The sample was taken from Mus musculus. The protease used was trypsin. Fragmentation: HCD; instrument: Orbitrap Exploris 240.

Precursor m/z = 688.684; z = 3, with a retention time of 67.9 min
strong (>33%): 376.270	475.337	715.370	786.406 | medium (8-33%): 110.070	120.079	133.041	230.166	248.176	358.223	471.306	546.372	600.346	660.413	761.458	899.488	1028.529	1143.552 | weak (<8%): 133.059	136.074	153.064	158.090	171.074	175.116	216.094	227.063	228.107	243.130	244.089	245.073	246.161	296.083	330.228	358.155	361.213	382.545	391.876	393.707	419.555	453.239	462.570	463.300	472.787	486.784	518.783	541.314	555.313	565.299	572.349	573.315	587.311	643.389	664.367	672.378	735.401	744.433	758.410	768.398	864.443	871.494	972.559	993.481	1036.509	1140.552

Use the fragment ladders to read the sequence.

The precursor ion (m/z 688.684, charge 3+) has a neutral mass of 2063.030 Da.

y series, C-terminal residue first, counted from water plus a proton (19.018):
y1 376.270: +357.252 = K(+229.16)
y2 475.337: +99.067 = V
y3 546.372: +71.035 = A
y4 660.413: +114.041 = N
y5 761.458: +101.045 = T
y7 1036.509: +275.051 = a gap (could be C(+57.02) + D, in either order)
From the last y ion to the whole peptide (MH+): 1027.53 = residues not identified by this step

The b-ion series, read from the N-terminus, with a start of 1.007 (one proton):
b1 358.223: +357.216 = Q with the terminal +229.16
b2 471.306: +113.083 = L/I
b3 600.346: +129.040 = E
b4 715.370: +115.024 = D
b5 786.406: +71.036 = A
b6 899.488: +113.082 = L/I
b7 1028.529: +129.041 = E
b8 1143.552: +115.023 = D

b 1143.552 plus y 761.458 differs from the neutral mass plus two protons by 160.03 = C(+57.02)

The peptide matched here is (tmt)-QLEDAIEDC(cam)TNAVK(tmt); its mass is calculated as 2063.061 Da. The steps do not tell L from I, so the letters chosen there are not shown by the ladders.

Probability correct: 0.99
Assigned peaks:
376.270	y(1)
475.337	y(2)
546.372	y(3)
660.413	y(4)
761.458	y(5)
1036.509	y(7)
358.223	b(1)
471.306	b(2)
600.346	b(3)
715.370	b(4)
786.406	b(5)
899.488	b(6)
1028.529	b(7)
1143.552	b(8)
643.389	y(4)-NH3
744.433	y(5)-NH3
768.398	b(5)-H2O
330.228	a(1)
572.349	a(3)
758.410	a(5)
871.494	a(6)
216.094	TN internal
227.063	ED-H2O internal
243.130	LE internal
245.073	ED internal
358.155	LED internal
133.041	immonium C(cam)
230.166	whole tag